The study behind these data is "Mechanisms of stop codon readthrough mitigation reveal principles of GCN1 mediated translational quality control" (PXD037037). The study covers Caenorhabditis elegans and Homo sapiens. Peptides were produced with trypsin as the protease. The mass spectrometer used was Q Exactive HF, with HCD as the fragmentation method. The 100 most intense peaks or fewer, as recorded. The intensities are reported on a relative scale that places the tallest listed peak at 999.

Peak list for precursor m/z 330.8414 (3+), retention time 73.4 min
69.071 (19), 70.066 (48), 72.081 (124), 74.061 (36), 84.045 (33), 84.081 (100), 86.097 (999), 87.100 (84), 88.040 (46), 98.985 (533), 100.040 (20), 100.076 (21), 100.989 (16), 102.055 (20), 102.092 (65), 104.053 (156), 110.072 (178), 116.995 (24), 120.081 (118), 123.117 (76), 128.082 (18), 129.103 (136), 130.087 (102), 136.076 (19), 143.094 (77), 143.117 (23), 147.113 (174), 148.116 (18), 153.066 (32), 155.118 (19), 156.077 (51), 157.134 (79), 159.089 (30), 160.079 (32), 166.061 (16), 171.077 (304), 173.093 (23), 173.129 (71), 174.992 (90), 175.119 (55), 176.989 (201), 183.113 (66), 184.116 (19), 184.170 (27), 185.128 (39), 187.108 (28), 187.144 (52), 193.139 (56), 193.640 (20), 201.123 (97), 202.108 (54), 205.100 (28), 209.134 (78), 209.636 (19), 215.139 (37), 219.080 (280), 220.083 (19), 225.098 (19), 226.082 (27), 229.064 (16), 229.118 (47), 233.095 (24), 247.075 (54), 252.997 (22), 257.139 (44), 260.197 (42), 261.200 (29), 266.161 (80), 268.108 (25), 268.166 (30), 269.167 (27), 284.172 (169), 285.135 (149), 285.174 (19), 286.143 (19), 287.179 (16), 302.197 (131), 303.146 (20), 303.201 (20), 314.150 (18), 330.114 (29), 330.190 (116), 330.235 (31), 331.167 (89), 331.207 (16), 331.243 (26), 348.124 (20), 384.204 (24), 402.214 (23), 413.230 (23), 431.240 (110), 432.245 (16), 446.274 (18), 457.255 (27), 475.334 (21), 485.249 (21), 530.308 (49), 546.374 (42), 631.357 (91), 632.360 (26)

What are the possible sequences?
LDMTVFHK (99%)

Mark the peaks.
| m/z | ion |
|---|---|
| 147.113 | y(1) |
| 74.061 | y(1)^2 |
| 284.172 | y(2) |
| 431.240 | y(3) |
| 530.308 | y(4) |
| 631.357 | y(5) |
| 229.118 | b(2) |
| 129.103 | y(1)-H2O |
| 130.087 | y(1)-NH3 |
| 266.161 | y(2)-H2O |
| 413.230 | y(3)-H2O |
| 201.123 | a(2) |
| 330.114 | int(DMT-H2O) |
| 348.124 | int(DMT) |
| 384.204 | int(VFH) |
| 485.249 | int(TVFH) |
| 72.081 | immonium V |
| 84.081 | immonium K-NH3 |
| 86.097 | immonium L/I |
| 88.040 | immonium D |
| 104.053 | immonium M |
| 110.072 | immonium H |
| 120.081 | immonium F |
| 87.100 | immonium L/I M+1 |
| 148.116 | y(1) M+1 |
| 285.174 | y(2) M+1 |
| 432.245 | y(3) M+1 |
| 632.360 | y(5) M+1 |

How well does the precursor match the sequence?
Calculated m/z: 330.8408; error: +1.9 ppm.

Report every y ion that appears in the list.
y1, y2, y3, y4 and y5.

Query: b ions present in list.
b2.

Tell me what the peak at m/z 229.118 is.
m/z 229.118 = b(2); the first 2 residues (LD), charge 1+.